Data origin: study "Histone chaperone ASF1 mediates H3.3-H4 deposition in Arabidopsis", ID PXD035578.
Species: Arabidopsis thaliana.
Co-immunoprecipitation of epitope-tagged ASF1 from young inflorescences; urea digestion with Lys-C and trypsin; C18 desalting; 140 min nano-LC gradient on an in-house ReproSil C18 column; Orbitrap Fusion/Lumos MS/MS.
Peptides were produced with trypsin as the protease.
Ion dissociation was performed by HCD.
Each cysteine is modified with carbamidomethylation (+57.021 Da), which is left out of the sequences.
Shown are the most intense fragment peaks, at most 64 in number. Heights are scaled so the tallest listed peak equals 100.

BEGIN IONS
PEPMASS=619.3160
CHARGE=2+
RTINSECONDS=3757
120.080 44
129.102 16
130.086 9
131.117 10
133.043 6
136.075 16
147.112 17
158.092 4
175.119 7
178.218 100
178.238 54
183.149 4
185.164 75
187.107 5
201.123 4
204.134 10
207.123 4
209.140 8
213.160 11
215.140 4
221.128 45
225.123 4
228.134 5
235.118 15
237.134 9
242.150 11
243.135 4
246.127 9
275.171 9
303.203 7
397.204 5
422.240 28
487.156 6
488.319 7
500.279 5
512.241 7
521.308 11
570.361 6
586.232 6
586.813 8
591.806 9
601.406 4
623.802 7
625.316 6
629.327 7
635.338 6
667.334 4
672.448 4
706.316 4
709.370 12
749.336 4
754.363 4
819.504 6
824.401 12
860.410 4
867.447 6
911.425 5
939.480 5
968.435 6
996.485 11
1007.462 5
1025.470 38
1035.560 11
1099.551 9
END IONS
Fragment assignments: 185.164: a2; 120.080: imm(F); 1025.470: y11; 422.240: y4; 147.112: y1; 129.102: y1-H2O; 709.370: y7; 824.401: y8; 213.160: b2; 521.308: y5; 204.134: y2; 275.171: y3; 130.086: y1-NH3; 911.425: y9; 187.107: y2-NH3; 1007.462: y11-H2O; 228.134: int(IGG)
Putative IDs: {"VIGGSN[Deamidated]GMVFAGK": "secure, 98%"}
Modifications: deamidation on N6; Monoisotopic mass: 1236.6173 Da; Error: +0.2 ppm; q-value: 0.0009; Order not fixed by the main ion series: V1-I2, G7-M8